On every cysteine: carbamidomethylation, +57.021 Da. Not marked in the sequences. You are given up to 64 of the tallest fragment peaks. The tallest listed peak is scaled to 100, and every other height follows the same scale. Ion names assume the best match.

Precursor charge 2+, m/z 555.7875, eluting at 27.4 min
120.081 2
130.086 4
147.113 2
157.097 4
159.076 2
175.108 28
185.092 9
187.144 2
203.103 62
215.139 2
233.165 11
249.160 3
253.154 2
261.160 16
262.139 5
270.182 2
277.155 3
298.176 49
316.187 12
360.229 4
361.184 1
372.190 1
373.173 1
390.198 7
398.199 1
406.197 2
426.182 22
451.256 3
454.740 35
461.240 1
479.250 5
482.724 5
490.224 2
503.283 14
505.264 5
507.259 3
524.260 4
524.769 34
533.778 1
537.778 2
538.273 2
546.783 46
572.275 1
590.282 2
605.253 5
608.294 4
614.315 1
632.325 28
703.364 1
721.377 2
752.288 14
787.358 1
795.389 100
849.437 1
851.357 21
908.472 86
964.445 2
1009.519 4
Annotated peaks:
147.113 → y1 +K
262.139 → y2 +D
390.198 → y3 +Q
503.283 → y4 +I
632.325 → y5 +E
795.389 → y6 +Y
398.199 → y6++
908.472 → y7 +I
454.740 → y7++
1009.519 → y8 +T
505.264 → y8++
203.103 → b2 +TT
316.187 → b3 +I
479.250 → b4 +Y
608.294 → b5 +E
721.377 → b6 +I
849.437 → b7 +Q
130.086 → y1-NH3
372.190 → y3-H2O
373.173 → y3-NH3
614.315 → y5-H2O
185.092 → b2-H2O
298.176 → b3-H2O
461.240 → b4-H2O
590.282 → b5-H2O
703.364 → b6-H2O
175.108 → a2
451.256 → a4
546.783 → parent-H2O++
187.144 → internal TI-CO
215.139 → internal TI
249.160 → internal IY-CO
277.155 → internal IY
406.197 → internal IYE
Peptide: TTIYEIQDK
Estimated confidence: 0.99
Close rivals: none close
Elemental formula: C49H79N11O18
Error: -0.0 ppm
Observed mass: 1109.560 Da

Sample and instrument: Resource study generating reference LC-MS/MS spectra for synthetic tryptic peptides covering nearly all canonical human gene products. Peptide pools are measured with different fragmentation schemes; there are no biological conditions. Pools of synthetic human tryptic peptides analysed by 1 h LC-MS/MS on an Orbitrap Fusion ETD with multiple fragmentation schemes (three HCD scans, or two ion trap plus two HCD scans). Recorded for this sample: run type: standard. Fragmentation | HCD. The peptides are synthetic standards.